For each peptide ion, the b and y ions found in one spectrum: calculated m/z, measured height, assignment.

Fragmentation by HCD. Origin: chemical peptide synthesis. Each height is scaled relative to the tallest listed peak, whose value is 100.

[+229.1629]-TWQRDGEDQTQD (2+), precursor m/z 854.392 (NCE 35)
134.045	3	y1
262.103	7	y2
331.218	17	b1
363.151	5	y3
487.256	3	b6^2
517.297	8	b2
551.778	8	b7^2
609.291	100	b8^2
645.356	9	b3
673.320	9	b9^2
723.844	10	b10^2
787.873	14	b11^2
916.484	9	b5
1063.429	6	y9
1217.575	6	b8
1377.567	4	y11

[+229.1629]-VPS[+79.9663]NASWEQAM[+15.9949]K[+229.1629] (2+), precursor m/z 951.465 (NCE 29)
329.239	100	b1
376.276	13	y1
426.291	2	b2
523.311	5	y2
594.348	4	y3
722.407	5	y4
778.370	2	b5
851.449	4	y5
865.402	1	b6
1037.529	3	y6
1124.561	3	y7
1180.524	1	b8
1195.598	2	y8
1309.641	2	y9
1573.692	3	y11

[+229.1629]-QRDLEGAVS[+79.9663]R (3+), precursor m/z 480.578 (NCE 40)
175.119	61	y1
257.669	15	b2^2
315.182	100	b3^2
358.229	14	b1
371.724	11	b4^2
436.245	32	b5^2
464.756	40	b6^2
500.275	48	b7^2
549.809	11	b8^2
928.505	4	b6
999.542	4	b7